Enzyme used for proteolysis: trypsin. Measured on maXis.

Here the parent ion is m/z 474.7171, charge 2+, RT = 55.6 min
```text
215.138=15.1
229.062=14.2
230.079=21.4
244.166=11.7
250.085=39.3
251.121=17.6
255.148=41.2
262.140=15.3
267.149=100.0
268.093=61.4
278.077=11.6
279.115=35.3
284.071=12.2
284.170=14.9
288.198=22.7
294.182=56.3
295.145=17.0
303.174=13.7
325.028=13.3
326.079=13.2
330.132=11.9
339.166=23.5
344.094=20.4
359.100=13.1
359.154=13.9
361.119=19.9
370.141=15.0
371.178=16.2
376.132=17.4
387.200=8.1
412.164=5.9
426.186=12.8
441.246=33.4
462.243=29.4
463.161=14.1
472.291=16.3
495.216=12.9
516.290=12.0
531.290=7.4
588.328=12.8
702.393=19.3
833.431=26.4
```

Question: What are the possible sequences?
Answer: DNMFFFK [0.95]

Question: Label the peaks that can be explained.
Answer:
y2	294.182
y3	441.246
y4	588.328
b2	230.079
b3	361.119
b3-NH3	344.094

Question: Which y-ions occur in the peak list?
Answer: y2, y3 and y4.

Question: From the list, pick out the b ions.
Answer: b2 and b3.

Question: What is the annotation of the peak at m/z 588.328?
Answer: What appears at m/z 588.328 is y4, namely the last 4 residues (FFFK), charge 1+.

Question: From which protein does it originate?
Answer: Polyadenylate-binding protein-interacting protein 7 (CID7, O64843), residues 317 to 323; number of other genes with the same peptide: 4.